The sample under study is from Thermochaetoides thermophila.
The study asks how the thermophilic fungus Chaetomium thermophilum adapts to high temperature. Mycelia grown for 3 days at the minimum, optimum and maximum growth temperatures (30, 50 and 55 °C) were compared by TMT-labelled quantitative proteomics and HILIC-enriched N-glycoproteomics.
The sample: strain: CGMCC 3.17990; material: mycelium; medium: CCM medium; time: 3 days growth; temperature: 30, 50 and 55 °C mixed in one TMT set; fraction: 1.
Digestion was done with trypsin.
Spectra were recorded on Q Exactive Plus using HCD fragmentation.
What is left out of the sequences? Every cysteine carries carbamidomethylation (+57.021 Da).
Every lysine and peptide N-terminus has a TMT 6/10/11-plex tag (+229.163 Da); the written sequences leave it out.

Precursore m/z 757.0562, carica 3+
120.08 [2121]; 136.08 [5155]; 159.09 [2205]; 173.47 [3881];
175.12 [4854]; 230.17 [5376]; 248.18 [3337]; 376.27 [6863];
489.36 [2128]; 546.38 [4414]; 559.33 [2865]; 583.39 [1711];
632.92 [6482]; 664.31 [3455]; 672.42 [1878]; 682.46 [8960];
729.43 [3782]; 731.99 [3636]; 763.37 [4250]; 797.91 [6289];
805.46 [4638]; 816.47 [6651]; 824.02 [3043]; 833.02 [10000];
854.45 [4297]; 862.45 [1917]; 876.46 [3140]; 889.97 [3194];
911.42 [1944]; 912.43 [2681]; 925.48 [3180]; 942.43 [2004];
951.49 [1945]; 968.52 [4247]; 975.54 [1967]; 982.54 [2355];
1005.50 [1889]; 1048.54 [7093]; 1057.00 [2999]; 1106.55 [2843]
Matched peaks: y1 at 175.12 | y5 at 664.31 | y6 at 763.37 | y7 at 876.46 | y8 at 1005.50 | y9 at 1106.55 | b3 at 559.33 | b4 at 672.42 | b5 at 729.43 | b6 at 816.47 | b8-H2O at 982.54 | Imm-Y at 136.08 | tag ion at 230.17
Ranked matches:
* SIELGSPSYTELVECVTR: 0.99
Calculated mass: 2268.1511 Da
Precursor error: -1.9 ppm
Bonds covered: 10 of 17
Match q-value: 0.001
Protein match: DNA damage-binding protein 1 (CTHT_0036510, G0S7D9)
Position in protein: 750-767